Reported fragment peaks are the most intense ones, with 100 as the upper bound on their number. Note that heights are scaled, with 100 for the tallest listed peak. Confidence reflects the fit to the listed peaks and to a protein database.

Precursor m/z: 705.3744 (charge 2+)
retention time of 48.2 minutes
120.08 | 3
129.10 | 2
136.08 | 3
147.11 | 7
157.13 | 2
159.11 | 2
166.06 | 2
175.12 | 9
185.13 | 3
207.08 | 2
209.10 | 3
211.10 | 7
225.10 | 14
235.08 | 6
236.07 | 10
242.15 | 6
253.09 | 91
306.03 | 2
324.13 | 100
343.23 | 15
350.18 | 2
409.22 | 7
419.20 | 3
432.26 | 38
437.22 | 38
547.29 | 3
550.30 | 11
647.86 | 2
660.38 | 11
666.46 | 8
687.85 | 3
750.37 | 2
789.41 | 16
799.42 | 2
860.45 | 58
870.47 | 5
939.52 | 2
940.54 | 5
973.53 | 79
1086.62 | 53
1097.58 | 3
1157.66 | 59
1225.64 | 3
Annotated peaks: b3 324.13; b2 253.09; y9 973.53; y11 1157.66; y8 860.45; y10 1086.62; y4 432.26; b4 437.22; y7 789.41; a2 225.10; b5 550.30; y1 175.12; a4 409.22; b2-H2O 235.08; y5 547.29; int(HA) 209.10; int(AI) 185.13; b4-H2O 419.20; b7 750.37; int(AI-CO) 157.13; y12^2 647.86
Call: DHAIIAEIDGTVR (almost certain, 99%)
Molecular formula: C60H100N18O21
Calculated mass: 1408.7310 Da
Precursor mass error: +2.3 ppm
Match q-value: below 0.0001
Species: Brucella abortus
Residues whose order the peaks leave open: G10-V12

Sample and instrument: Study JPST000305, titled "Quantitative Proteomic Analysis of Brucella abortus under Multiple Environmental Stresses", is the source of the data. Sample origin: Brucella abortus. Recorded for this sample: strain: 104-M; material: cells. Peptides were generated by digestion with trypsin. Acquired on Q Exactive.